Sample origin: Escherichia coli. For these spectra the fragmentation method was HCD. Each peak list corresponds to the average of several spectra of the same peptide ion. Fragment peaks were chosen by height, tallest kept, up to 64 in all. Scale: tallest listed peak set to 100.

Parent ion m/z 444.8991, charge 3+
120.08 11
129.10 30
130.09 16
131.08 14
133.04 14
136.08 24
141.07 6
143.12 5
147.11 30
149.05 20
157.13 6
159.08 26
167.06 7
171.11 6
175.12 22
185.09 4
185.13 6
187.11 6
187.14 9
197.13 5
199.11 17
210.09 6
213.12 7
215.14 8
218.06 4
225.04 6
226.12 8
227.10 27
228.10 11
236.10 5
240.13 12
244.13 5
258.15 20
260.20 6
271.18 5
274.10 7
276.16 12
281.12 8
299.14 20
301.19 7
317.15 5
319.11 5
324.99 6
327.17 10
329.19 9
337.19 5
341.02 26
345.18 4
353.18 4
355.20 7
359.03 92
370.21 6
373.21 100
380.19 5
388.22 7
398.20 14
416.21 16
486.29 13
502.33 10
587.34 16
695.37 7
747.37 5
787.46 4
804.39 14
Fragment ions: 147.11: y1 | 276.16: y2 | 373.21: y3 | 187.11: y3++ | 486.29: y4 | 587.34: y5 | 747.37: y6 | 804.39: y7 | 159.08: b2 | 258.15: b3 | 345.18: b4 | 416.21: b5 | 129.10: y1-H2O | 130.09: y1-NH3 | 355.20: y3-H2O | 141.07: b2-H2O | 240.13: b3-H2O | 327.17: b4-H2O | 398.20: b5-H2O | 131.08: a2 | 388.22: a5 | 226.12: internal GVS-H2O | 244.13: internal GVS | 319.11: internal GC(cam)T | 133.04: immonium C(cam)
Peptide candidates:
#1 TGVSALGC(cam)TLPEK | 99%
Molecular formula: C56H97N15O20S | Monoisotopic mass: 1331.6755 Da | Share of listed intensity explained: 48% | Backbone bonds with an ion: 11 of 12 | Order not shown by the fragments: T1-G2